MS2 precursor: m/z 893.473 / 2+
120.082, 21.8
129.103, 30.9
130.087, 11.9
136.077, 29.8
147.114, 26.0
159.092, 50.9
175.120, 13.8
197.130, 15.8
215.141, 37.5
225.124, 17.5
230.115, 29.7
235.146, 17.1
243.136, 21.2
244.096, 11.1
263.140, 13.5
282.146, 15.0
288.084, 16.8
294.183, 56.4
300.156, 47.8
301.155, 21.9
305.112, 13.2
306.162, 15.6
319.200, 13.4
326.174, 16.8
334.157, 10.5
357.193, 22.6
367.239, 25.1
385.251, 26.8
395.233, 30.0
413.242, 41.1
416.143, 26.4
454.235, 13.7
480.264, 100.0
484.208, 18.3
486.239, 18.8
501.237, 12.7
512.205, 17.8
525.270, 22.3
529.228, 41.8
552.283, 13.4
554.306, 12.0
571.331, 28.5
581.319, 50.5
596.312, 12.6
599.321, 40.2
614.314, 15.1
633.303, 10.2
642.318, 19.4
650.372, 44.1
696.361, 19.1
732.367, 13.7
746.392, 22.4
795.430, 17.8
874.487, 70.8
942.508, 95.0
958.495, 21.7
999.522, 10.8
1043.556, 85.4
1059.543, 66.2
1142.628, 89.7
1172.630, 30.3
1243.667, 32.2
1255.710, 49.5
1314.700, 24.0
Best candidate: ELTQAAITYVDVYTAK
Match confidence: 99%
Modified residues: none; Elemental formula: C81H128N18O27; Explained intensity: 27%; Backbone bonds with an ion: 10 of 15; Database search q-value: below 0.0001; Measured neutral mass: 1784.931 Da; Order taken from the database: E1-L2, T3-Q4, D11-Y13, T14-A15
Marked peaks: 147.114 y1, 319.200 y3, 696.361 y6, 795.430 y7, 958.495 y8, 1059.543 y9, 1172.630 y10, 1243.667 y11, 1314.700 y12, 243.136 b2, 614.314 b6, 129.103 y1-H2O, 130.087 y1-NH3, 225.124 b2-H2O, 326.174 b3-H2O, 454.235 b4-H2O, 525.270 b5-H2O, 596.312 b6-H2O, 215.141 a2, 301.155 internal TQA, 136.077 imm. Y

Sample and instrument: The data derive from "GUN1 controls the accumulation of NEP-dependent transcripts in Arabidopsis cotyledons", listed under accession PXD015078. The sample originates from Arabidopsis thaliana. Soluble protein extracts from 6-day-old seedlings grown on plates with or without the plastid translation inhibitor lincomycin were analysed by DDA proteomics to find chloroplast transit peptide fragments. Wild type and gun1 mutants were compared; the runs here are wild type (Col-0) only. Recorded for this sample: strain: Col-0; genotype: wild type; material: seedlings (cotyledons); treatment: lincomycin; time: 6 days after sowing; extract: soluble protein fraction. The peptides come from proteins digested with trypsin. Spectra from Q Exactive.